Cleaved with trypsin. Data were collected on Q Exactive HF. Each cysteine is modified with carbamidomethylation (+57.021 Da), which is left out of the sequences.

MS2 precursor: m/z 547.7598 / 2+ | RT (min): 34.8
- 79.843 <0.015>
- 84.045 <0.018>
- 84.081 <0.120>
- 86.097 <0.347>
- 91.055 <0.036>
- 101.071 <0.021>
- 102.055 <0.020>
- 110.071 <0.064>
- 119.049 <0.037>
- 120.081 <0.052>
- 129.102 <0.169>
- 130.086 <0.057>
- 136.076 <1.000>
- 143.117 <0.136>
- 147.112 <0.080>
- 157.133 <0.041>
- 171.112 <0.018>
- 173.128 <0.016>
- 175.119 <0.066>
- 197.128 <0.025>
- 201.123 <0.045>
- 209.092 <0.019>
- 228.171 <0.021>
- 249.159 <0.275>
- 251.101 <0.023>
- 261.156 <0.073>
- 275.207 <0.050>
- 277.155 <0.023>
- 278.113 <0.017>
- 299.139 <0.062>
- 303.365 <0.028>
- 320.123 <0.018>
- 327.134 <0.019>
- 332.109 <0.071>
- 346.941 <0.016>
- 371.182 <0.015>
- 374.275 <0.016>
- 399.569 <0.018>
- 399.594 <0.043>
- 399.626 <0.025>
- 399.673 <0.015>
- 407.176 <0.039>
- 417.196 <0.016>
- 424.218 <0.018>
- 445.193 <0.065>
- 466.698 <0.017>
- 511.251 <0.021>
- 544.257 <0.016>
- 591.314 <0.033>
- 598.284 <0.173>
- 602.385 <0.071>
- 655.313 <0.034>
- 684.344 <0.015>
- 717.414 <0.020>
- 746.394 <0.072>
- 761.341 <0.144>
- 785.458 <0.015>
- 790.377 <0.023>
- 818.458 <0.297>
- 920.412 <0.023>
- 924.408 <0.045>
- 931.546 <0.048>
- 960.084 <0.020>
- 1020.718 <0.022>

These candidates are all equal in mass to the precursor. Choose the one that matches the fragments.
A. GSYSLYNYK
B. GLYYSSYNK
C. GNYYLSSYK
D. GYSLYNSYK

B
Matching b and y ions: 2 for A, 8 for B, 1 for C and 2 for D.

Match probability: 0.99
Explained peaks:
- 84.081: imm K-NH3
- 86.097: imm L/I
- 129.102: y1-H2O
- 130.086: y1-NH3
- 136.076: imm Y
- 143.117: a2
- 147.112: y1
- 171.112: b2
- 251.101: internal YS
- 261.156: y2
- 278.113: internal YN
- 299.139: internal YY-CO
- 327.134: internal YY
- 424.218: y3
- 511.251: y4
- 598.284: y5
- 761.341: y6
- 924.408: y7
Probable co-eluting peptide: YLTDDIVKK (2+, m/z 547.81): y2 275.207, b2 277.155, y3 374.275, y5 602.385, y6 717.414, y7 818.458, y8 931.546